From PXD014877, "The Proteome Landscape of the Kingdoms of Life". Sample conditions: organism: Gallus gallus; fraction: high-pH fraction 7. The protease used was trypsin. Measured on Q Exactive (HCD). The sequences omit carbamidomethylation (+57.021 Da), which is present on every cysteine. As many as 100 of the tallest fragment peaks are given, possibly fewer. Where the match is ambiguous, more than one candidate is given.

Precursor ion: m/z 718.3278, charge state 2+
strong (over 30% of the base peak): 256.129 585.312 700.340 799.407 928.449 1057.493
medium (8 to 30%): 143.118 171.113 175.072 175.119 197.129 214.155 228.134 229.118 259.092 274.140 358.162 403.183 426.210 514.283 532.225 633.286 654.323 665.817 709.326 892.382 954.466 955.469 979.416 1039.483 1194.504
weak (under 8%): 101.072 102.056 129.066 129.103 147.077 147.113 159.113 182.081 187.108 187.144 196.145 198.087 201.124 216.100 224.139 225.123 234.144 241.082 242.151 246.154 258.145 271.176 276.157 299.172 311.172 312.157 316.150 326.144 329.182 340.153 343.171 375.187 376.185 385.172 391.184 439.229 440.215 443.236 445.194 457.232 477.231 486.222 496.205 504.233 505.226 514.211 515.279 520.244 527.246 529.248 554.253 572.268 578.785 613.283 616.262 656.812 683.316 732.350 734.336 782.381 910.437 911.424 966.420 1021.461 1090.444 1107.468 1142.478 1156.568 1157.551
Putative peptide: QLSQSCVQNDEK
Match probability: 0.99
Modifications: only the fixed ones
Formula: C56H94N18O24S
Calculated mass: 1434.6409 Da
Explained intensity: 18%
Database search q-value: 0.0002
Source protein: Proline-serine-threonine phosphatase-interacting protein 2 (PSTPIP2, A0A8V0YL39)
Residues: 262-273
Protein's organism: Gallus gallus
Observed mass: 1434.641 Da
Fragment ions:
101.072: a1
102.056: E immonium
129.103: y1-H2O
147.113: y1
214.155: a2
224.139: b2-H2O
225.123: b2-NH3
242.151: b2
258.145: y2-H2O
276.157: y2
311.172: b3-H2O
312.157: b3-NH3
329.182: b3
358.162: y6-NH3++
391.184: y3
439.229: b4-H2O
440.215: b4-NH3
505.226: y4
527.246: b5-NH3
616.262: y5-NH3
633.286: y5
709.326: parent-H2O++
732.350: y6
892.382: y7
979.416: y8
1090.444: y9-NH3
1107.468: y9
1142.478: b10-H2O
1194.504: y10